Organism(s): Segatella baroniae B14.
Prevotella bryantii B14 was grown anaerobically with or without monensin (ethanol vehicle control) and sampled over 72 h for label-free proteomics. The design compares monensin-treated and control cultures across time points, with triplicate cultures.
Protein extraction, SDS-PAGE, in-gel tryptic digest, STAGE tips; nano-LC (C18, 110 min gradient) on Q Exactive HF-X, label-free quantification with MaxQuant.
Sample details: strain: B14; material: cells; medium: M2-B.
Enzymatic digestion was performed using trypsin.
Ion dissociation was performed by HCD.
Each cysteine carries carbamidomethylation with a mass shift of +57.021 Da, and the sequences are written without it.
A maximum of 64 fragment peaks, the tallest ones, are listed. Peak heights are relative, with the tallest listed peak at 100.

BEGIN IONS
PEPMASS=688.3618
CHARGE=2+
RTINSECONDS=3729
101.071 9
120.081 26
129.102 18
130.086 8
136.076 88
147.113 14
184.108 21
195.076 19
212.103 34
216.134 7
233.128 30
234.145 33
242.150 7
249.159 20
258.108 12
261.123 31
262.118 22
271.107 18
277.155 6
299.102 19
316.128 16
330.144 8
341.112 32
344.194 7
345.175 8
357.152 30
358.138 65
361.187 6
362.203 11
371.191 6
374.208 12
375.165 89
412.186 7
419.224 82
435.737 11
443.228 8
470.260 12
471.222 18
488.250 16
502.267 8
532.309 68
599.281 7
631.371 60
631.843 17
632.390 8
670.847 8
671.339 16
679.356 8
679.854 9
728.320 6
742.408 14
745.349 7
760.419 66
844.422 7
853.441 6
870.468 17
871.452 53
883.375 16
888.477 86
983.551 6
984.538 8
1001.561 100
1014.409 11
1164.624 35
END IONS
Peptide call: NPYLQEVLGQSK - high, 99%
Mods: none
Chemical formula: C61H98N16O20
Calculated mass: 1374.7143 Da
Explained intensity: 84%
Backbone bonds with an ion: 10 of 11
Neutral mass: 1374.709 Da
Order not fixed by the main ion series: N1-P2
Peak assignments:
101.07  Imm-Q
129.10  y1-18
130.09  y1-17
136.08  Imm-Y
147.11  y1
184.11  a2
195.08  b2-17
212.10  b2
216.13  y2-18
233.13  internal-PY-28
234.15  y2
242.15  internal-LQ
249.16  internal-YL-28
258.11  internal-QE
261.12  internal-PY
277.16  internal-YL
344.19  y3-18
345.18  y3-17
357.15  b3-18
358.14  b3-17
362.20  y3
371.19  internal-LQE
374.21  internal-PYL
375.17  b3
419.22  y4
435.74  y8-18^2
470.26  internal-LQEV
471.22  b4-17
488.25  b4
502.27  internal-PYLQ
532.31  y5
599.28  b5-17
631.37  y6
679.36  parent-18^2
679.85  parent-17^2
728.32  b6-17
742.41  y7-18
745.35  b6
760.42  y7
844.42  b7
870.47  y8-18
871.45  y8-17
888.48  y8
983.55  y9-18
984.54  y9-17
1001.56  y9
1164.62  y10